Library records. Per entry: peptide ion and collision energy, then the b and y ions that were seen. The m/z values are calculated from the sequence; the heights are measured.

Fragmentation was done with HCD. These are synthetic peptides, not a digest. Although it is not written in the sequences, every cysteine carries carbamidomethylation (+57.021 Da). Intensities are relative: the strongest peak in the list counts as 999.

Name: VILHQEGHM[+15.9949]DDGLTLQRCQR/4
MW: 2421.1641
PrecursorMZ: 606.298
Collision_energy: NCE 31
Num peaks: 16
213.160 624 b2
457.746 172 b8(2+)
531.263 103 b9(2+)
566.306 721 y9(2+)
568.263 114 y14(3+)
623.820 396 y10(2+)
674.801 114 b12(2+)
681.333 465 y11(2+)
699.650 687 y17(3+)
731.343 227 b13(2+)
737.344 999 y18(3+)
754.851 293 y12(2+)
775.039 95 y19(3+)
851.891 185 y14(2+)
916.412 169 y15(2+)
980.442 254 y16(2+)

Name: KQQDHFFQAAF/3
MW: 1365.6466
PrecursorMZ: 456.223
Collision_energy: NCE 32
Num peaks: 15
166.086 999 y1
237.123 70 y2
257.161 23 b2
319.156 88 b5(2+)
392.690 185 b6(2+)
434.211 12 y7(2+)
466.225 258 b7(2+)
500.246 24 b4
530.254 402 b8(2+)
565.773 176 b9(2+)
601.291 15 b10(2+)
637.305 189 b5
784.374 96 b6
931.442 135 b7
1059.501 17 b8

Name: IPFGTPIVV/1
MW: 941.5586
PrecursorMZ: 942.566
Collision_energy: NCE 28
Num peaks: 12
211.144 491 b2
217.155 126 y2
358.213 56 b3
415.234 125 b4
427.292 967 y4
516.282 999 b5
528.339 88 y5
613.334 279 b6
726.419 474 b7
732.429 48 y7
825.487 617 b8
829.482 392 y8

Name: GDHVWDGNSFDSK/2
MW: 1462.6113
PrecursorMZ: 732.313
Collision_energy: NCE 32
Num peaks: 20
147.113 80 y1
173.056 6 b2
234.145 320 y2
310.115 999 b3
349.172 107 y3
409.183 286 b4
496.240 54 y4
583.272 59 y5
595.262 37 b5
646.289 8 y11(2+)
697.315 18 y6
710.289 47 b6
754.337 127 y7
767.311 11 b7
869.364 96 y8
881.354 13 b8
968.386 8 b9
1055.443 170 y9
1154.511 39 y10
1230.481 8 b11

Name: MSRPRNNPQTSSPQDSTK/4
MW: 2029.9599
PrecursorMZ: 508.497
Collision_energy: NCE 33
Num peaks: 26
147.113 112 y1
248.160 45 y2
318.496 20 b8(3+)
335.193 134 y3
338.169 834 y6(2+)
361.182 105 b9(3+)
375.181 27 b3
381.685 72 y7(2+)
394.865 67 b10(3+)
428.714 411 b7(2+)
450.219 312 y4
477.240 101 b8(2+)
541.270 683 b9(2+)
566.266 19 b15(3+)
578.278 303 y5
591.793 344 b10(2+)
633.980 28 y17(3+)
635.309 380 b11(2+)
675.331 999 y6
678.826 649 b12(2+)
742.378 23 b6
762.363 237 y7
780.374 17 y14(2+)
849.395 105 y8
950.443 55 y9
950.467 55 y17(2+)

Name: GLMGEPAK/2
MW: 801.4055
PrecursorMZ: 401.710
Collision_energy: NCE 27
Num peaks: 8
147.113 59 y1
171.113 225 b2
218.150 23 y2
315.203 535 y3
316.657 104 y6(2+)
444.245 18 y4
501.267 565 y5
632.307 999 y6